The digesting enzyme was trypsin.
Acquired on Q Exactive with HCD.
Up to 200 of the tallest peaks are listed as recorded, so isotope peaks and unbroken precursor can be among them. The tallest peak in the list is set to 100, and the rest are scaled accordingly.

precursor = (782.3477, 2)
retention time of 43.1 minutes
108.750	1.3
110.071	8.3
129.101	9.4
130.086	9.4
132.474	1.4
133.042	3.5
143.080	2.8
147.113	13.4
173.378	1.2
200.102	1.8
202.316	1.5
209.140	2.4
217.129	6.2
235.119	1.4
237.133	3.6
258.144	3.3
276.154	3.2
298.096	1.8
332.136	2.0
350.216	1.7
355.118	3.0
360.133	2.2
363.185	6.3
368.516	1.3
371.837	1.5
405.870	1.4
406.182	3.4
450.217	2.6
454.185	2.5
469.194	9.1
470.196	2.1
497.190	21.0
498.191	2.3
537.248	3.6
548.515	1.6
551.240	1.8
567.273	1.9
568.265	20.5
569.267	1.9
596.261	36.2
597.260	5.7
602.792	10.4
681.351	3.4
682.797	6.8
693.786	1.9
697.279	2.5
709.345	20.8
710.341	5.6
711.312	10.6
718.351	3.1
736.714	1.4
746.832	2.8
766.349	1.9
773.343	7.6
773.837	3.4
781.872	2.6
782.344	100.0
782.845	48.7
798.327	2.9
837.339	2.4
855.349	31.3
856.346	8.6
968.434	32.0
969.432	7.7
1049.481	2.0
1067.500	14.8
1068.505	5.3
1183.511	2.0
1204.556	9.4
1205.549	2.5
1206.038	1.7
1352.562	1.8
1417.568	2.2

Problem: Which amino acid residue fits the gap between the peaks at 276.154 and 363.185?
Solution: The step is 87.031; serine (S) has residue mass 87.032 and matches it.

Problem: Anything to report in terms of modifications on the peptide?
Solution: Yes, modified as follows: carbamidomethylation on C4 and carbamidomethylation on C10.

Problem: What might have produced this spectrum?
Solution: AAGC[Carbamidomethyl]HVIGTC[Carbamidomethyl]SSSEK
How sure: very high, 99%

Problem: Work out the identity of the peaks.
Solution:
  110.071 immonium H
  129.101 y1-H2O
  130.086 y1-NH3
  133.042 immonium C(cam)
  143.080 b2
  147.113 y1
  200.102 b3
  209.140 internal HV-CO
  237.133 internal HV
  258.144 y2-H2O
  276.154 y2
  298.096 internal C[Carbamidomethyl]H
  332.136 a4
  350.216 internal HVI
  355.118 internal GC[Carbamidomethyl]H
  360.133 b4
  363.185 y3
  450.217 y4
  454.185 internal GC[Carbamidomethyl]HV
  469.194 a5
  470.196 a5 isotope
  497.190 b5
  498.191 b5 isotope
  537.248 y5
  568.265 a6
  569.267 a6 isotope
  596.261 b6
  597.260 b6 isotope
  681.351 a7
  682.797 y12 2+
  697.279 y6
  709.345 b7
  711.312 y13 2+
  746.832 y14 2+
  773.343 parent-H2O 2+
  782.344 parent 2+
  782.845 parent 2+ isotope
  798.327 y7
  837.339 y8-H2O
  855.349 y8
  856.346 y8 isotope
  968.434 y9
  969.432 y9 isotope
  1049.481 y10-H2O
  1067.500 y10
  1068.505 y10 isotope
  1204.556 y11
  1205.549 y11 isotope
  1417.568 b14

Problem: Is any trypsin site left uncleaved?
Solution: No.

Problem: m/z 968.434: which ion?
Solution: The m/z 968.434 peak is y9, meaning the last 9 residues (IGTCSSSEK), charge 1+.

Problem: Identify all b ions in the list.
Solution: b2, b3, b4, b5, b6, b7 and b14.

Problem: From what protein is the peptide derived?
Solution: 15-oxoprostaglandin 13-reductase (TRIADDRAFT_19171, B3RL05, Trichoplax adhaerens), residues 171 to 185.